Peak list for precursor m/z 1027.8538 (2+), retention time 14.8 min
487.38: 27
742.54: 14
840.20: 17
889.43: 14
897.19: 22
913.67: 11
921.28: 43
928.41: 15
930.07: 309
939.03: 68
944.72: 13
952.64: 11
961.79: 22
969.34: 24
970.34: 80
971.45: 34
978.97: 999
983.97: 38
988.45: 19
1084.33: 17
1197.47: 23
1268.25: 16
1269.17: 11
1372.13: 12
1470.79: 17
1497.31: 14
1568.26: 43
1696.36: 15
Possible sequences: {"SGRQES(+79.97)DEDS(+79.97)DSDQPSR": "low, 50%", "S(+79.97)GRQESDEDS(+79.97)DSDQPSR": "very low, 20%", "SGRQES(+79.97)DEDSDS(+79.97)DQPSR": "very low, 20%", "S(+79.97)GRQESDEDSDS(+79.97)DQPSR": "very low, 10%"}
The site of the modification is ambiguous.
Protein match: RNA polymerase-associated protein CTR9 homolog (Ctr9, Q62018)
Species: Mus musculus
Measured neutral mass: 2053.693 Da
Ion assignments, taking the likeliest candidate:
487.38 → y4+
840.20 → b7+
897.19 → b15++
969.34 → b8+
978.97 → precursor-H3PO4++
988.45 → y9-H3PO4+
1084.33 → b9+
1197.47 → y10-H2O+
1268.25 → b11-H3PO4+
1269.17 → b11-H3PO4+ isotope
1568.26 → b13+
1696.36 → b14+

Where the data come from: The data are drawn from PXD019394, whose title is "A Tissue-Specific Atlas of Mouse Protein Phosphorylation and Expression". Sample species: Mus musculus. Conditions of this sample: run type: fraction series; material: testis; extract: phosphopeptides, SCX-IMAC enrichment; fraction: 9. The digestion used trypsin. Precursors were fragmented using CID; instrument: LTQ Orbitrap. Low-resolution MS/MS; allow 0.5 m/z on fragment masses.